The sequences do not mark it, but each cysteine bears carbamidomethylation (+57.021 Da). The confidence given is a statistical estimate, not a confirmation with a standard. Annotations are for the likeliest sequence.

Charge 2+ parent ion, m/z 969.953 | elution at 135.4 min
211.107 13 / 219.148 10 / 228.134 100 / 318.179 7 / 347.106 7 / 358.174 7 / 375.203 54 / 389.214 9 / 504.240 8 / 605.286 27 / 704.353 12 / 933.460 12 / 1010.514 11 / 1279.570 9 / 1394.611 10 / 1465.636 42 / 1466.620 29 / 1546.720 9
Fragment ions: {"211.107": "b2-NH3", "228.134": "b2", "318.179": "y3", "358.174": "b3-NH3", "375.203": "b3", "389.214": "y4", "504.240": "y5", "605.286": "y6", "704.353": "y7", "933.460": "y9", "1279.570": "y11", "1394.611": "y12", "1465.636": "y13"}
Top candidate: VQFVADCWTQVTDANGK
Reliability: near certain, 99%
Alternative assignments: n/a
Formula: C84H127N23O28S
Matched intensity: 82%
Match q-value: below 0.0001
Protein match: HTH cro/C1-type domain-containing protein (PA3804, Q9HXJ3)
Taxon: Pseudomonas aeruginosa

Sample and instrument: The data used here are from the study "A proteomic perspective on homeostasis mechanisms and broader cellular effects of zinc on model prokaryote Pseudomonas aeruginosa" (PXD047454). Organism(s): Pseudomonas aeruginosa PAO1. Sample conditions: material: cells; medium: M9 minimal medium; time: 16 h (mid-log phase). Enzyme used for proteolysis: trypsin. The spectra were recorded on Q Exactive.